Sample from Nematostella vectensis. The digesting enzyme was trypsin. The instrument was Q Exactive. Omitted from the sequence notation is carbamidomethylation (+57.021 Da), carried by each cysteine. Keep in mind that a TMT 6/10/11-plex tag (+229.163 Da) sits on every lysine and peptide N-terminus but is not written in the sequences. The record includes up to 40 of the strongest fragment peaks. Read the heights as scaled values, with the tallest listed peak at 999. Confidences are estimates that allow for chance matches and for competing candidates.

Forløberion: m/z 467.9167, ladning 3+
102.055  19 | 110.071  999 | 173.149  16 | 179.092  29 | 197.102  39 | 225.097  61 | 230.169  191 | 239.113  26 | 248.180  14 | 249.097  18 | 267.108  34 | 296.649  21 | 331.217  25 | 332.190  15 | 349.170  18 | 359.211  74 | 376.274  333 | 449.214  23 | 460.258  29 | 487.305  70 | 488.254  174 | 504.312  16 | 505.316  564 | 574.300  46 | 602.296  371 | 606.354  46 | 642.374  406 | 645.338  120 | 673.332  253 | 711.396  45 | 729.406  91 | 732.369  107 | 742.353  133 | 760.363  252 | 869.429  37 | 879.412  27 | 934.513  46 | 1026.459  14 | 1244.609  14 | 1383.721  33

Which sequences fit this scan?
EENASHEK
Estimated probability: 99%
Could also be: none

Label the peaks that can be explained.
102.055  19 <immonium E> | 110.071  999 <immonium H> | 173.149  16 <n/a> | 179.092  29 <n/a> | 197.102  39 <internal SH-CO> | 225.097  61 <internal SH> | 230.169  191 <intact tag> | 239.113  26 <internal HE-CO> | 248.180  14 <n/a> | 249.097  18 <internal HE-H2O> | 267.108  34 <internal HE> | 296.649  21 <n/a> | 331.217  25 <a1> | 332.190  15 <n/a> | 349.170  18 <n/a> | 359.211  74 <b1> | 376.274  333 <y1> | 449.214  23 <b6(2+)> | 460.258  29 <a2> | 487.305  70 <y2-H2O> | 488.254  174 <b2> | 504.312  16 <n/a> | 505.316  564 <y2> | 574.300  46 <a3> | 602.296  371 <b3> | 606.354  46 <n/a> | 642.374  406 <y3> | 645.338  120 <a4> | 673.332  253 <b4> | 711.396  45 <y4-H2O> | 729.406  91 <y4> | 732.369  107 <a5> | 742.353  133 <b5-H2O> | 760.363  252 <b5> | 869.429  37 <n/a> | 879.412  27 <b6-H2O> | 934.513  46 <n/a> | 1026.459  14 <b7> | 1244.609  14 <n/a> | 1383.721  33 <n/a>